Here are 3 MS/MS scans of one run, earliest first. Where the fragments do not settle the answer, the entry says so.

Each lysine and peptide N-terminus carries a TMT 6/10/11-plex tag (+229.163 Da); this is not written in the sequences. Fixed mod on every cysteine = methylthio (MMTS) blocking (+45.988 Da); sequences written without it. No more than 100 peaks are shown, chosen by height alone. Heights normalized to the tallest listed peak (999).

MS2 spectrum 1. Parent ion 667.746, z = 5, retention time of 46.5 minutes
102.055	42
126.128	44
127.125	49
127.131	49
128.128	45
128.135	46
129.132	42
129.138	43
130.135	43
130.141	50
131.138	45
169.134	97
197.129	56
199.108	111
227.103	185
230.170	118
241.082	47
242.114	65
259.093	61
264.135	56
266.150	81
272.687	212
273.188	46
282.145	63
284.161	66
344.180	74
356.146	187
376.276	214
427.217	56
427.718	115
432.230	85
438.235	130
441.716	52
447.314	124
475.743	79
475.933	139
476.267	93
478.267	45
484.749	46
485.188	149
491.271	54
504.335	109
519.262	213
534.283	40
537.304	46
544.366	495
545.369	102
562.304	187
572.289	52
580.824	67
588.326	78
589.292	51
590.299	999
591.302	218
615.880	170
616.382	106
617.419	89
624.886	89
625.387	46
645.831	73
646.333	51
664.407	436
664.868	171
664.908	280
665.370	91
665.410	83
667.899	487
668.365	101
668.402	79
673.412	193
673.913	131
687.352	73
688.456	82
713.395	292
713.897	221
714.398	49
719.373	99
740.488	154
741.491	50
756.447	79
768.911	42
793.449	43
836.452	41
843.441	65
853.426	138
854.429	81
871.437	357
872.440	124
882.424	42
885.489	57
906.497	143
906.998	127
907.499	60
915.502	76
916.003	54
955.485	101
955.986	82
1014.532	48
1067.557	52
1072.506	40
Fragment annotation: 102.055 is imm E, 126.128 is tag reporter, 127.125 is tag reporter, 127.131 is tag reporter, 128.128 is tag reporter, 128.135 is tag reporter, 129.132 is tag reporter, 129.138 is tag reporter, 130.135 is tag reporter, 130.141 is tag reporter, 131.138 is tag reporter, 169.134 is int PV-CO, 197.129 is int PV, 199.108 is int PE-CO, 227.103 is int PE, 230.170 is intact tag, 241.082 is int EE-H2O, 259.093 is int EE, 264.135 is int PPS-H2O, 266.150 is int APP, 272.687 is y3(2+), 273.188 is y3(2+) iso1, 282.145 is int PPS, 284.161 is int SPV, 356.146 is int PEE, 376.276 is y1, 427.217 is int TVPE, 432.230 is b2, 447.314 is y2, 475.933 is y11(3+), 476.267 is y11(3+) iso1, 478.267 is int PPSPV, 485.188 is int PEEE, 491.271 is a3, 519.262 is b3, 544.366 is y3, 545.369 is y3 iso1, 562.304 is a4, 572.289 is b4-H2O, 580.824 is y8(2+), 590.299 is b4, 591.302 is b4 iso1, 615.880 is y10-H3PO4(2+), 616.382 is y10-H3PO4(2+) iso1, 664.407 is y11-H3PO4(2+), 664.868 is y10(2+), 664.908 is y11-H3PO4(2+) iso1, 665.370 is y10(2+) iso1, 665.410 is y11-H3PO4(2+) iso2, 687.352 is b5, 713.395 is y11(2+), 713.897 is y11(2+) iso1, 714.398 is y11(2+) iso2, 740.488 is y5, 741.491 is y5 iso1, 768.911 is y12-H2O(2+), 793.449 is y13-H3PO4(2+), 843.441 is a7, 853.426 is b7-H2O, 854.429 is b7-H2O iso1, 871.437 is b7, 872.440 is b7 iso1, 906.497 is y15-H3PO4(2+), 906.998 is y15-H3PO4(2+) iso1, 907.499 is y15-H3PO4(2+) iso2, 955.485 is y15(2+), 955.986 is y15(2+) iso1, 1067.557 is b9
Sequence: SDSAPPSPVSATVPEEEPPAPRS[+79.9663]PVPAK
Confidence: confident, 99%
Elemental formula: C138[13C]8H235N34[15N]2O50P

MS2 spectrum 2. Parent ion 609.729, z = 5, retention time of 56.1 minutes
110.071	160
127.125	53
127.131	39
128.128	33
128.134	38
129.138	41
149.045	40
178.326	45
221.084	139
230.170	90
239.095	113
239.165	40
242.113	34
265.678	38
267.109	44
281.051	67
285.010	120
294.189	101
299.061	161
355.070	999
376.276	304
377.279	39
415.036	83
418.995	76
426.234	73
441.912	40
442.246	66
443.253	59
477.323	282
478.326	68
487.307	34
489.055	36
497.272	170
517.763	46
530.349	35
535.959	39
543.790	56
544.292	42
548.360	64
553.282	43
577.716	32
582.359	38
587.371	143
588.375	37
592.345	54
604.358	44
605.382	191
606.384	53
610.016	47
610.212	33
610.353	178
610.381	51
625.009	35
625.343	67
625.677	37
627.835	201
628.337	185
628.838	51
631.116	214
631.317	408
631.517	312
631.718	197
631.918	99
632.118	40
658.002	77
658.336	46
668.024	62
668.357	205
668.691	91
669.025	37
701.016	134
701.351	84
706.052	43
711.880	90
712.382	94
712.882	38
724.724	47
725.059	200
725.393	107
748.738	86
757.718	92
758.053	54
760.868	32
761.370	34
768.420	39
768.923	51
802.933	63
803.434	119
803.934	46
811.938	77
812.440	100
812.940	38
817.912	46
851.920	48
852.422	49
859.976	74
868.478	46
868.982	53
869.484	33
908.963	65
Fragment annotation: 110.071 is imm H, 127.125 is tag reporter, 127.131 is tag reporter, 128.128 is tag reporter, 128.134 is tag reporter, 129.138 is tag reporter, 230.170 is intact tag, 239.165 is y2(2+), 265.678 is y3-H2O(2+), 294.189 is y4-H2O(2+), 376.276 is y1, 377.279 is y1 iso1, 477.323 is y2, 478.326 is y2 iso1, 530.349 is y3-H2O, 543.790 is b8(2+), 544.292 is b8(2+) iso1, 548.360 is y3, 587.371 is y4-H2O, 588.375 is y4-H2O iso1, 605.382 is y4, 606.384 is y4 iso1, 627.835 is b10-H3PO4(2+), 628.337 is b10-H3PO4(2+) iso1, 628.838 is b10-H3PO4(2+) iso2, 711.880 is b12-H3PO4(2+), 712.382 is b12-H3PO4(2+) iso1, 712.882 is b12-H3PO4(2+) iso2, 760.868 is b12(2+), 761.370 is b12(2+) iso1, 768.420 is b13-H3PO4(2+), 768.923 is b13-H3PO4(2+) iso1, 811.938 is b14-H3PO4(2+), 812.440 is b14-H3PO4(2+) iso1, 812.940 is b14-H3PO4(2+) iso2, 851.920 is b14-H2O(2+), 852.422 is b14-H2O(2+) iso1, 868.478 is b6-NH3, 869.484 is b6-NH3 iso1, 908.963 is b15-NH3(2+)
Sequence: SVRPTDSNVS[+79.9663]PAISIHEIGAVGATK
Confidence: probable, 95%
Elemental formula: C123[13C]8H221N34[15N]2O44P

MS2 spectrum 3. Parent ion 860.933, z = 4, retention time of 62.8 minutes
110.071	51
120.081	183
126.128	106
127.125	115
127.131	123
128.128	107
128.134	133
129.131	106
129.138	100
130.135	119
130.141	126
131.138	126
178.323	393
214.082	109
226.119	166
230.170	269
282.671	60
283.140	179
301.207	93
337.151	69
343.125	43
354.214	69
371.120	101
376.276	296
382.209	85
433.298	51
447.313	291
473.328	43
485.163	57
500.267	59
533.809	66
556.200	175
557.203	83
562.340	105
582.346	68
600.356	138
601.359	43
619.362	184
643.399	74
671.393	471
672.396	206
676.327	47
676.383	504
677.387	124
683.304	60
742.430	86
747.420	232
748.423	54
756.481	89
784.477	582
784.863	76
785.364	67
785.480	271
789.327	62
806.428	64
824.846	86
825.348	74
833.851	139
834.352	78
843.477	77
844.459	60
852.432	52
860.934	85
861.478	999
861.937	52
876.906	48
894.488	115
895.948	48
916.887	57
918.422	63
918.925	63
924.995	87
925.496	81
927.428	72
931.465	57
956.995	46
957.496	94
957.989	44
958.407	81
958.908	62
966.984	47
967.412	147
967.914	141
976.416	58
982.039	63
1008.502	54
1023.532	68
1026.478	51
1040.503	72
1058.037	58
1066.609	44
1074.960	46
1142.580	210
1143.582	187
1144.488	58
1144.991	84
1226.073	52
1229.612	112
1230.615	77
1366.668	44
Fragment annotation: 110.071 is imm H, 126.128 is tag reporter, 127.125 is tag reporter, 127.131 is tag reporter, 128.128 is tag reporter, 128.134 is tag reporter, 129.131 is tag reporter, 129.138 is tag reporter, 130.135 is tag reporter, 130.141 is tag reporter, 131.138 is tag reporter, 230.170 is intact tag, 283.140 is int PQG, 301.207 is b1, 382.209 is int PQGV, 582.346 is b4-H2O, 600.356 is b4, 601.359 is b4 iso1, 643.399 is a5, 671.393 is b5, 672.396 is b5 iso1, 676.327 is y6, 756.481 is a6, 784.477 is b6, 785.480 is b6 iso1, 860.934 is p(4+), 1066.609 is b9, 1142.580 is y10, 1143.582 is y10 iso1, 1229.612 is y11, 1230.615 is y11 iso1, 1366.668 is y12
Sequence: APTTALPQGVVM[+15.9949]AAS[+79.9663]PGSLHSPQQLAEEATR
Confidence: likely, 70%
Close rivals: APTTALPQGVVM[+15.9949]AASPGS[+79.9663]LHSPQQLAEEATR, unlikely, 20%
Same sequence; the site is what is uncertain.

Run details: Organism of origin: Mus musculus. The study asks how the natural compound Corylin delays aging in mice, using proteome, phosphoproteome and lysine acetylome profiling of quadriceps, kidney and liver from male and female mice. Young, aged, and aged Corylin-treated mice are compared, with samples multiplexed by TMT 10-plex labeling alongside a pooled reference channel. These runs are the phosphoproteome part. Sample conditions: strain: C57BL/6J; material: quadriceps muscle; extract: TiO2 phosphopeptide enrichment (acetyl-lysine flow-through); sex: male; mixed groups: young, aged, aged + Corylin, pooled reference. Proteins were digested with trypsin. The measurements were made on Orbitrap Fusion Lumos.